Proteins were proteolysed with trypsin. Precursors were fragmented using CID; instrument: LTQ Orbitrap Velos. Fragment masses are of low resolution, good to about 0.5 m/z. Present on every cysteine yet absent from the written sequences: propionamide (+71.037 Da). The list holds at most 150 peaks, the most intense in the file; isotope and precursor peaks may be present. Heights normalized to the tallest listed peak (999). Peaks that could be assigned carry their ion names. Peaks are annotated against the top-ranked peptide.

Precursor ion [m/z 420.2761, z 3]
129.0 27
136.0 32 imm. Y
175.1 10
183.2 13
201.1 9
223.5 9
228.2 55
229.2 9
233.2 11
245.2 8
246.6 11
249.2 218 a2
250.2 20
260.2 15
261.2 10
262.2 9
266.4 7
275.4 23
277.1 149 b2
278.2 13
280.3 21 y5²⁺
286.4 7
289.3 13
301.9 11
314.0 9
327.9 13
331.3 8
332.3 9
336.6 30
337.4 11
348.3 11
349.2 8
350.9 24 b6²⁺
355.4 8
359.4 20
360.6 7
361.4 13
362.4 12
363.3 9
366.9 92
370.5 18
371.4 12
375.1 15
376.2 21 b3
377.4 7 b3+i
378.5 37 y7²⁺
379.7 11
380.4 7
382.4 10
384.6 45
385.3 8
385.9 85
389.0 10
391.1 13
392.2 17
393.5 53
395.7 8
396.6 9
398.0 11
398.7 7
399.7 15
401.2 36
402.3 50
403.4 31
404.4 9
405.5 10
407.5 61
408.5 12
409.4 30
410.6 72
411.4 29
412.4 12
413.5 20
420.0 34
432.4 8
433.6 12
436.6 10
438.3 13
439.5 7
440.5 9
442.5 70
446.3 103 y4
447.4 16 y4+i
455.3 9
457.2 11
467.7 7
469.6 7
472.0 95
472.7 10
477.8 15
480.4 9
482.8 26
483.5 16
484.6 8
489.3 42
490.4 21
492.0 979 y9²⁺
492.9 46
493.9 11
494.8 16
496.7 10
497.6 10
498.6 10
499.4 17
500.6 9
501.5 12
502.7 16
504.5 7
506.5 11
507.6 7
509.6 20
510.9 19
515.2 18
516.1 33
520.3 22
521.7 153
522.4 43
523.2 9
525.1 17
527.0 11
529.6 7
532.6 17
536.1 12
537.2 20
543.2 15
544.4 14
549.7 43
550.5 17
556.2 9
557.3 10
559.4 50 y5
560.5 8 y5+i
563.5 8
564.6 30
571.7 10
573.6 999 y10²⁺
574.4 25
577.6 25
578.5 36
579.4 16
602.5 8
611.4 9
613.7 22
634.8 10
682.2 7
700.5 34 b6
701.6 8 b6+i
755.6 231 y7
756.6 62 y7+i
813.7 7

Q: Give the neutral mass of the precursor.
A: The m/z less the proton mass (1.00728), all multiplied by 3, is 1257.806 Da.

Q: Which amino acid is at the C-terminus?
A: It is lysine (K).

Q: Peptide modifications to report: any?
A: None.

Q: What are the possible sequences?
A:
1. IYVKPVLSVLK (confidence 99%)

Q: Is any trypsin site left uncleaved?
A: No site was missed.

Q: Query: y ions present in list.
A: y4, y5, y7, y9 and y10.

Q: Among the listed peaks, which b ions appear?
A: b2, b3 and b6.

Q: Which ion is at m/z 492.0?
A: It is y9²⁺ at m/z 492.0: the last 9 residues (VKPVLSVLK), charge 2+.